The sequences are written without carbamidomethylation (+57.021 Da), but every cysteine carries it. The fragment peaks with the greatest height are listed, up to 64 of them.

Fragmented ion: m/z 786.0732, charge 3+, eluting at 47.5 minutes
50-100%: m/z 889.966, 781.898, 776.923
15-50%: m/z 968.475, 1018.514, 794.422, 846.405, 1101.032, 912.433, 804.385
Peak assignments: 889.97 (y14(2+)), 781.90 (b12(2+)), 776.92 (y12(2+)), 968.48 (b15(2+)), 794.42 (y6), 846.41 (b13(2+))
Call: (-17.03)-QYFRPEFLNRLDEMIVFR
Match probability: 90%
Also possible: none close
Molecular formula: C110H162N28O28S
Precursor mass error: +6.1 ppm
Explained intensity: 75%
Bonds covered: 5 of 17
Order not shown by the fragments: Q1-R4, P5-E6, F7-D12, M14-I15, V16-R18

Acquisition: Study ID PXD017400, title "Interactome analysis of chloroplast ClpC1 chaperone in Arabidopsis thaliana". The sample derives from Arabidopsis thaliana. Digestion enzyme: trypsin. The peptides were measured on Q Exactive.